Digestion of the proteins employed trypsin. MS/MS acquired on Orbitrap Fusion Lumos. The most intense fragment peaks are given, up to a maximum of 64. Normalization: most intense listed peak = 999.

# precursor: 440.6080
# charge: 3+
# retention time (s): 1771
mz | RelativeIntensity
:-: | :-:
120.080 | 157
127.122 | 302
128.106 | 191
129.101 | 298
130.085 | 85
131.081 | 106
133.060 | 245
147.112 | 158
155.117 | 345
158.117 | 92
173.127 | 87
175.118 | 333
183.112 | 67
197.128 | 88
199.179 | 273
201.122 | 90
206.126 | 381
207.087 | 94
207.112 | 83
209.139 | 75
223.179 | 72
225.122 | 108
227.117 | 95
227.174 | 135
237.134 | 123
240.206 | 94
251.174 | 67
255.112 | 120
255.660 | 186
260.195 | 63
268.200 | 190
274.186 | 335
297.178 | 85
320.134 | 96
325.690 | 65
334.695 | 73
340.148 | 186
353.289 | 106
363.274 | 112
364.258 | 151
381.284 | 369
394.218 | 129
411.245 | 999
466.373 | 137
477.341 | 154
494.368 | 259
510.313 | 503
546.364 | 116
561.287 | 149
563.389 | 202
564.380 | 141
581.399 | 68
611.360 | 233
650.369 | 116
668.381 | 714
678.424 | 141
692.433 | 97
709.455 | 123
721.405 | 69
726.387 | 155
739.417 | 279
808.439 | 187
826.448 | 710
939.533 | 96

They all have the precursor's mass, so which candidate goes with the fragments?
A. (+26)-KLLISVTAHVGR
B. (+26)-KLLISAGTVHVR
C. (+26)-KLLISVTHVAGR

The answer is B.

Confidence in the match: fairly high, 90%
Peak identities: 127.122 = a1, 155.117 = b1, 173.127 = int(IS-CO), 175.118 = y1, 183.112 = int(IS-H2O), 199.179 = int(LL-CO), 201.122 = int(IS), 206.126 = y3++, 209.139 = int(VH-CO), 227.174 = int(LL), 237.134 = int(VH), 240.206 = a2, 251.174 = b2-NH3, 255.660 = y4++, 268.200 = b2, 274.186 = y2, 297.178 = y5-H2O++, 325.690 = y6-H2O++, 334.695 = y6++, 353.289 = a3, 363.274 = b3-H2O, 364.258 = b3-NH3, 381.284 = b3, 394.218 = y3-NH3, 411.245 = y3, 466.373 = a4, 477.341 = b4-NH3, 494.368 = b4, 510.313 = y4, 563.389 = b5-H2O, 581.399 = b5, 611.360 = y5, 650.369 = y6-H2O, 668.381 = y6, 692.433 = b7-NH3, 709.455 = b7, 721.405 = y7-H2O, 739.417 = y7, 808.439 = y8-H2O, 826.448 = y8, 939.533 = y9